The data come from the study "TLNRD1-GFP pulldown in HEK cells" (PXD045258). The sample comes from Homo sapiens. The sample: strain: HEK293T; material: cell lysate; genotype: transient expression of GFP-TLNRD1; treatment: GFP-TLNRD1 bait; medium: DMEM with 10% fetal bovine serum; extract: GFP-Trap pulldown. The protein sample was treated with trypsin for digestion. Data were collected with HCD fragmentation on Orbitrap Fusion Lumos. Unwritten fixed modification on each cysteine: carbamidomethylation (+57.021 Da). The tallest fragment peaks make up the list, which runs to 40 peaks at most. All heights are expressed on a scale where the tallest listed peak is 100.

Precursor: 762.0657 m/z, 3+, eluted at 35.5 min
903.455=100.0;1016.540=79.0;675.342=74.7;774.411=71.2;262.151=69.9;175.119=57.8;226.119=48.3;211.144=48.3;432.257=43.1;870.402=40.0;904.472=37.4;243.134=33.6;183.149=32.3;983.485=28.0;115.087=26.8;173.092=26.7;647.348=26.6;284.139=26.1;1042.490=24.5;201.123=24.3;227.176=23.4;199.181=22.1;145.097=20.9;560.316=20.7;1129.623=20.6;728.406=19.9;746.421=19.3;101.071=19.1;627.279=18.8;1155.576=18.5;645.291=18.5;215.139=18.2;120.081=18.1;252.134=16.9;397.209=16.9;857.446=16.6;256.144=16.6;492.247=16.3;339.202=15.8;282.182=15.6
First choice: ATPLADM(+15.99)TPQLLLEVS(+27.99)QGLSR
Estimated probability: 0.80
Could also be: ATPLADMTP(+15.99)QLLLEVS(+27.99)QGLSR (confidence 0.10)
The site of the modification is ambiguous.
Precursor neutral mass: 2283.175 Da
Fragment ions for the first candidate: 101.071 = immonium Q; 145.097 = a2; 173.092 = b2; 175.119 = y1; 183.149 = int(PL-CO); 199.181 = int(LL-CO); 201.123 = int(LS); 211.144 = int(PL); 215.139 = int(LE-CO); 226.119 = int(PQ); 227.176 = int(LL); 243.134 = int(LE); 252.134 = b3-H2O; 262.151 = y2; 282.182 = int(PLA); 339.202 = int(PQL); 397.209 = int(PLAD); 432.257 = y4; 560.316 = y5; 645.291 = int(PLADM(+15.99)T); 675.342 = y6; 774.411 = y7; 903.455 = y8; 1016.540 = y9; 1042.490 = b10; 1129.623 = y10; 1155.576 = b11